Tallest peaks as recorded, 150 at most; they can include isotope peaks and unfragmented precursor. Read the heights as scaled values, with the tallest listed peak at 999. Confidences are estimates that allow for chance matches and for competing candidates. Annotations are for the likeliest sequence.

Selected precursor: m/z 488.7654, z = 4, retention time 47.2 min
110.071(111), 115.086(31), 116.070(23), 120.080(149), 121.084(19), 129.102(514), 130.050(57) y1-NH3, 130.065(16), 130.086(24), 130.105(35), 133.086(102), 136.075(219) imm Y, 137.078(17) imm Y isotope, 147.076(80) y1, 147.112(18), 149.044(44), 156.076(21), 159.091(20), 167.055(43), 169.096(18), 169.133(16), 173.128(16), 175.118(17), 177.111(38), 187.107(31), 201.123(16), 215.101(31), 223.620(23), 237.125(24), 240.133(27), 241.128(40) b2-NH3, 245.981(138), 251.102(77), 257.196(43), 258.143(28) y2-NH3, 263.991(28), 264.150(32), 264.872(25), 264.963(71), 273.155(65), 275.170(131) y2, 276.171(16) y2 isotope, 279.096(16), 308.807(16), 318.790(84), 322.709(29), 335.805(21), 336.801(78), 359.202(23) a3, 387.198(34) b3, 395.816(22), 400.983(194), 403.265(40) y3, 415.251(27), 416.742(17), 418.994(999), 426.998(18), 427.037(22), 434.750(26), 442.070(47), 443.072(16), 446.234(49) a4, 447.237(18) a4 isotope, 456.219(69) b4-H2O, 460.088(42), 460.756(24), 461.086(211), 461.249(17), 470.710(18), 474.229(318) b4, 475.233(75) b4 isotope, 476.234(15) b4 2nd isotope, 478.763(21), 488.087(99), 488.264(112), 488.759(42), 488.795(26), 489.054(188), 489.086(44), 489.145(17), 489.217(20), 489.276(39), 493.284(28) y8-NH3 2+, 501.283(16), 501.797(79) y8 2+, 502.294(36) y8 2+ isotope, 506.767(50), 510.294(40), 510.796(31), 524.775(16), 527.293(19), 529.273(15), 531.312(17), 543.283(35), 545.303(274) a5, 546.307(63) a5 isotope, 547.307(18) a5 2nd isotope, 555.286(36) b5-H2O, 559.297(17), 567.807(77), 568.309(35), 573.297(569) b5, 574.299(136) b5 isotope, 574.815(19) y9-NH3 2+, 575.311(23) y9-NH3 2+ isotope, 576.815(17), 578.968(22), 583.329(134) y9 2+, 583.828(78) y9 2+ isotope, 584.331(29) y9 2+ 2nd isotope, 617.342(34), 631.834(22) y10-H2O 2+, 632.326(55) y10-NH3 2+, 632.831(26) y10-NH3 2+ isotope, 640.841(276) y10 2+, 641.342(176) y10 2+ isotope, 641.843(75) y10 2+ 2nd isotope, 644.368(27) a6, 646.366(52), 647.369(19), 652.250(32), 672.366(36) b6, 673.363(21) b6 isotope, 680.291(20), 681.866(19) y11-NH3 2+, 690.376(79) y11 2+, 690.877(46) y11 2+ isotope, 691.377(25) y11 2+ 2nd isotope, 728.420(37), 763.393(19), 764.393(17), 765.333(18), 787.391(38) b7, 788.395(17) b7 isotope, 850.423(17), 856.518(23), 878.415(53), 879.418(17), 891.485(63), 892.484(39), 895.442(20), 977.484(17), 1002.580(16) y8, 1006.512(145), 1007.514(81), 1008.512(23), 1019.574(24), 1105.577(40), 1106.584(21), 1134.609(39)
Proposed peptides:
- TRESVVDYCNRLLKKQ (prob. 99%)
Elemental formula: C83H142N26O26S | Calculated mass: 1951.0309 Da | Matched intensity: 39% | Bonds covered: 9 of 15 | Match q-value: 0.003 | Protein match: Translocation protein SEC62 (SEC62, Q99442) | Measured neutral mass: 1951.032 Da

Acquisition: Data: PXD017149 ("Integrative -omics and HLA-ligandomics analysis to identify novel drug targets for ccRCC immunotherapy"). Source organism: Homo sapiens. Conditions of this sample: material: tumor tissue; clinical group: clear cell renal cell carcinoma; extract: HLA class II peptides (Tü39 and L243 immunoprecipitation). The peptides were analyzed without enzymatic digestion. Fragmentation by HCD; spectra measured on LTQ Orbitrap.